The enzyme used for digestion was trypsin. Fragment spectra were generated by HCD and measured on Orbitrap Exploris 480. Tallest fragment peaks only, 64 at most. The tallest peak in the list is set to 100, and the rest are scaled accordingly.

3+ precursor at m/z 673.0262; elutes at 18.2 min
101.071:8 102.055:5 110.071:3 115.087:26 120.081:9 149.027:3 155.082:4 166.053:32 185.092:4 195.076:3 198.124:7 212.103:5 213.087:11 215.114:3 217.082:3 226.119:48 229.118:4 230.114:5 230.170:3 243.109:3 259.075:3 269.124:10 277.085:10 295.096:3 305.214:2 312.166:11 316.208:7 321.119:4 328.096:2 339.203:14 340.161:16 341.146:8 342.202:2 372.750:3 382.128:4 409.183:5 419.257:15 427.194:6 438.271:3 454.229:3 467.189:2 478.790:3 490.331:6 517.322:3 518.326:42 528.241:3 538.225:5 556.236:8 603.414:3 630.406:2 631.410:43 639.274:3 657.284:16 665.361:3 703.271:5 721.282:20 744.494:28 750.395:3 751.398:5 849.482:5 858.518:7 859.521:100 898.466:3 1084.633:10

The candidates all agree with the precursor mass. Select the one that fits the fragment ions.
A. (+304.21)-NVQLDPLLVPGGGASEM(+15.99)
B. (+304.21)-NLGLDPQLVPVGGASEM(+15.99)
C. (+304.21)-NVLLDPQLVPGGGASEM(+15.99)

C, sequence (+304.21)-NVLLDPQLVPGGGASEM(+15.99). A count of matched b and y ions gives 7 for A, 4 for B and 10 for C.

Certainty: 0.99
Annotation:
  166.053 y1
  295.096 y2
  382.128 y3
  721.282 y8
  419.257 b1
  518.326 b2
  631.410 b3
  744.494 b4
  859.521 b5
  1084.633 b7
  277.085 y2-H2O
  657.284 y8-CH4SO
  703.271 y8-H2O
  490.331 a2
  603.414 a3
  155.082 internal-PG
  185.092 internal-DP-CO
  198.124 internal-PQ-CO
  212.103 internal-PGG
  213.087 internal-DP
  217.082 internal-SE
  226.119 internal-PQ
  229.118 internal-LD
  243.109 internal-GGGA
  269.124 internal-PGGG
  339.203 internal-PQL
  340.161 internal-PGGGA
  341.146 internal-DPQ
  342.202 internal-LLD
  427.194 internal-PGGGAS
  438.271 internal-PQLV
  454.229 internal-LDPQ
  101.071 imm(Q)
  102.055 imm(E)
  305.214 whole tag